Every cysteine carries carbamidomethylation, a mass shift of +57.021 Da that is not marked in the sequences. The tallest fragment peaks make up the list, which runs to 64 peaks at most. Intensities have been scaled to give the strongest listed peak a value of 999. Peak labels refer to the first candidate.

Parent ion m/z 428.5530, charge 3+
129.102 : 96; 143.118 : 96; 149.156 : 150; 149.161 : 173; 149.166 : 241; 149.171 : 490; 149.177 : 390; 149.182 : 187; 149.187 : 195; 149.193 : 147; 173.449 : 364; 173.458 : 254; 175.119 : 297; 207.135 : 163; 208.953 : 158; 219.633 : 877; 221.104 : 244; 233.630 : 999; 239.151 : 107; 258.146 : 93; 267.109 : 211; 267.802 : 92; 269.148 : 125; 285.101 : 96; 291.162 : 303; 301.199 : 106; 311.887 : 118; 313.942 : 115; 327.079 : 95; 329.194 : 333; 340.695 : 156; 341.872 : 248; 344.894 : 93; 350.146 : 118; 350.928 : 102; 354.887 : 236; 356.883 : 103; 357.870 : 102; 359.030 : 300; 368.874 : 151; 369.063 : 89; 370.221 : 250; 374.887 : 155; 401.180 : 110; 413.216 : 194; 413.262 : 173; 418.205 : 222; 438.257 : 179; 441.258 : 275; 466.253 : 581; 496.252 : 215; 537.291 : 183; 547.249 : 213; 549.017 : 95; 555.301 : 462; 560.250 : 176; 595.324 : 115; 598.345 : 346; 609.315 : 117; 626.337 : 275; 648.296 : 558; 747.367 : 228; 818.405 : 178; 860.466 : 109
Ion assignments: 175.12: y(1), 418.21: y(3), 547.25: y(4), 648.30: y(5), 747.37: y(6), 818.41: y(7), 329.19: b(3), 466.25: b(4), 233.63: b(4)^2, 537.29: b(5), 269.15: b(5)^2, 401.18: y(3)-NH3, 301.20: a(3), 438.26: a(4)
Best hit: RATHAVTENER
Confidence in the match: 0.99
Not ruled out: none found
Chemical formula: C51H86N20O19
Calculated mass: 1282.6378 Da
Precursor error: -0.5 ppm
Share of listed intensity explained: 30%
Bonds covered: 7 of 10
Protein match: Galactokinase (galK, Q8RHD0)
Species: Fusobacterium nucleatum
Observed mass: 1282.637 Da
Residues the ladder does not order: R1-T3, N9-E10

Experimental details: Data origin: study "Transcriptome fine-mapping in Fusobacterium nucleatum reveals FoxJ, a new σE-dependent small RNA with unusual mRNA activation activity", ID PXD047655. Organism: Fusobacterium nucleatum subsp. nucleatum ATCC 23726. The sample: strain: ATCC 23726; material: cells; genome: NZ_CP028109.1. Peptides were produced with trypsin as the protease. Precursors were fragmented using HCD; instrument: Orbitrap Fusion.